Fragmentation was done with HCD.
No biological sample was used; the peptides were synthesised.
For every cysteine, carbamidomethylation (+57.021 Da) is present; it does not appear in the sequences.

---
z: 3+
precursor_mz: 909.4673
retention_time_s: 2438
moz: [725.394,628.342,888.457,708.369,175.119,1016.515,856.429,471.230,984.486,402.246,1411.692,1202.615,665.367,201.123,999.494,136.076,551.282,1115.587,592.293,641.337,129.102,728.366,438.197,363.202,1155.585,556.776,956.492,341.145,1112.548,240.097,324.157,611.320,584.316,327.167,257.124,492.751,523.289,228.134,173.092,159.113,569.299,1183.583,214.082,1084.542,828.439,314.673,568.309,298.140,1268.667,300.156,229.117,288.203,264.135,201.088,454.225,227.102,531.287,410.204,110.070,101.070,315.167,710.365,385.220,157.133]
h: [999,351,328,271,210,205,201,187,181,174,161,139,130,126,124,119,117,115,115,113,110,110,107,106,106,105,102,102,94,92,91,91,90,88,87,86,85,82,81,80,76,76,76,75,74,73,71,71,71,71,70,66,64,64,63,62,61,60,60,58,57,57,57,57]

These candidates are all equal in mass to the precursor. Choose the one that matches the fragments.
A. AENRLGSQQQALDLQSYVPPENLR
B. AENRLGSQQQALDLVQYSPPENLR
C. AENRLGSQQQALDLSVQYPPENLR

AENRLGSQQQALDLSVQYPPENLR (C). b and y ions that find a matching peak: 22 for A, 22 for B and 25 for C.

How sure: almost certain
Assigned peaks:
101.070: Q immonium
136.076: Y immonium
173.092: a2
175.119: y1
201.088: b2
201.123: internal-LS
227.102: internal-PE
228.134: internal-VQ
229.117: internal-LD
257.124: internal-QQ
288.203: y2
300.156: internal-ALD
314.673: y5^2+
315.167: internal-SVQ
324.157: internal-PPE
341.145: internal-PEN
363.202: y6^2+
385.220: y3-NH3
402.246: y3
438.197: internal-PPEN
471.230: b4
492.751: b9^2+
531.287: y4
551.282: internal-PPENL
556.776: b10^2+
584.316: b5
592.293: b11^2+
611.320: y5-NH3
628.342: y5
641.337: b6
708.369: y6-NH3
710.365: b7-H2O
725.394: y6
728.366: b7
856.429: b8
888.457: y7
956.492: a9
984.486: b9
999.494: y8-NH3
1016.515: y8
1112.548: b10
1115.587: y9
1155.585: a11
1183.583: b11
1202.615: y10
1411.692: b13